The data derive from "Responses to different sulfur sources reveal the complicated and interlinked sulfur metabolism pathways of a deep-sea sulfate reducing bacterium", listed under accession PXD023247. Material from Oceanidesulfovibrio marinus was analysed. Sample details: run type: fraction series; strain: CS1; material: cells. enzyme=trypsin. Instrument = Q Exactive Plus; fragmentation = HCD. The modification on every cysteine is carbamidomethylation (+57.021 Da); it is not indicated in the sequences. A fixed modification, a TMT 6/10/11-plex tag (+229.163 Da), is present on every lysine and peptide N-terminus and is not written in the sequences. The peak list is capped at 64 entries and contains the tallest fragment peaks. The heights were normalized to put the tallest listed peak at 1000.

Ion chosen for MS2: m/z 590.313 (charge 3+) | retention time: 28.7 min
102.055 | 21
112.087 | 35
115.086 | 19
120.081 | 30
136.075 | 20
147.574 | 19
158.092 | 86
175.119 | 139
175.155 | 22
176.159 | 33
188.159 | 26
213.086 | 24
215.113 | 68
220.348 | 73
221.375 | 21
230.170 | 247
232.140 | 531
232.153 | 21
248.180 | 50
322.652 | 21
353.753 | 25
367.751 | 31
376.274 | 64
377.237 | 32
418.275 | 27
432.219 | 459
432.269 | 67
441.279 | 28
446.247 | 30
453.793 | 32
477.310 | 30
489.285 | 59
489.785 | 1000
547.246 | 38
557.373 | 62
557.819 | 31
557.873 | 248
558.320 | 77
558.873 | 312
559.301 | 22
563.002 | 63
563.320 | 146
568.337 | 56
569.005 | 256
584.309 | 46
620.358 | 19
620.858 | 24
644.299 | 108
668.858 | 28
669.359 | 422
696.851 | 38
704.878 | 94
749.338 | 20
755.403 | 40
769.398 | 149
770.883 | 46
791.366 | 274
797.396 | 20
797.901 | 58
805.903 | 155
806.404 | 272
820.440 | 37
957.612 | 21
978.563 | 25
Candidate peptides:
* FKEDFPDAEGR 99%
PTMs: only the fixed ones | Intensity explained: 63% | Backbone bonds with an ion: 10 of 10 | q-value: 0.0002 | Stretches of unproven order: none
Peak identities: y1 at 175.119, y2 at 232.140, y4 at 432.219, y5 at 547.246, y6 at 644.299, y6(2+) at 322.652, y7 at 791.366, y10(2+) at 696.851, b1 at 377.237, b2(2+) at 367.751, b3(2+) at 432.269, b4 at 978.563, b4(2+) at 489.785, b5(2+) at 563.320, b7(2+) at 669.359, b8(2+) at 704.878, b9(2+) at 769.398, y1-NH3 at 158.092, y2-NH3 at 215.113, precursor-H2O(3+) at 584.309, int(PD) at 213.086, imm E at 102.055, imm R-NH3 at 112.087, imm F at 120.081, intact tag at 230.170